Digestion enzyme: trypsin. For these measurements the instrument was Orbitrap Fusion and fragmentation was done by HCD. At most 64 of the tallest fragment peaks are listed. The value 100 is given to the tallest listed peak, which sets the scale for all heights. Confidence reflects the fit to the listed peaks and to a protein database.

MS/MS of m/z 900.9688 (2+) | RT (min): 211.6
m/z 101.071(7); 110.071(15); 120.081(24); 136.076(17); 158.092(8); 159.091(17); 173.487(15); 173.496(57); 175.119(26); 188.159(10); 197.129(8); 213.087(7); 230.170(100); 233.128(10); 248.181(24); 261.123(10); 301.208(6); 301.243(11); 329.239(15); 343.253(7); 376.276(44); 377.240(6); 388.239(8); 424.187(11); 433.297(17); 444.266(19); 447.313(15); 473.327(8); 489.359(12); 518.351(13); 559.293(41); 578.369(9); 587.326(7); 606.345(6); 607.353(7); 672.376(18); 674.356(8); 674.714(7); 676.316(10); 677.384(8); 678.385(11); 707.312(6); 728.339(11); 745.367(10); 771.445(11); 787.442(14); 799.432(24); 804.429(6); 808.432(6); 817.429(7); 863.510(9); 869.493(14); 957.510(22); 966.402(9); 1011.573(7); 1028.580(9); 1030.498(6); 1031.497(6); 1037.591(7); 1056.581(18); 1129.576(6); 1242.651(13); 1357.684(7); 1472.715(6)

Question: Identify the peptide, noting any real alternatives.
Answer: (tmt)-VN(deam)DLVEGVPYYFR, probability 99%

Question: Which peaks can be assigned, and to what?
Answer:
ion	m/z
imm F	120.08
imm Y	136.08
y1-NH3	158.09
y1	175.12
intact tag	230.17
a1	301.24
b1	329.24
int. PYY	424.19
b2	444.27
b3	559.29
b4	672.38
y5-NH3	728.34
y5	745.37
b5	771.45
b7	957.51
a8	1028.58
y8	1030.50
y8+i	1031.50
b8	1056.58
y9	1129.58
y10	1242.65
y11	1357.68
y12	1472.72

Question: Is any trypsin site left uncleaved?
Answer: It has none.

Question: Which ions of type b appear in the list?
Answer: b1, b2, b3, b4, b5, b7 and b8.

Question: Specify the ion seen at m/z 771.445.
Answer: Peak m/z 771.445 -> b5: the first 5 residues (VNDLV), charge 1+.

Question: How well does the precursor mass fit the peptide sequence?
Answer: Compared with the calculated m/z (900.9721), the error amounts to -3.7 ppm.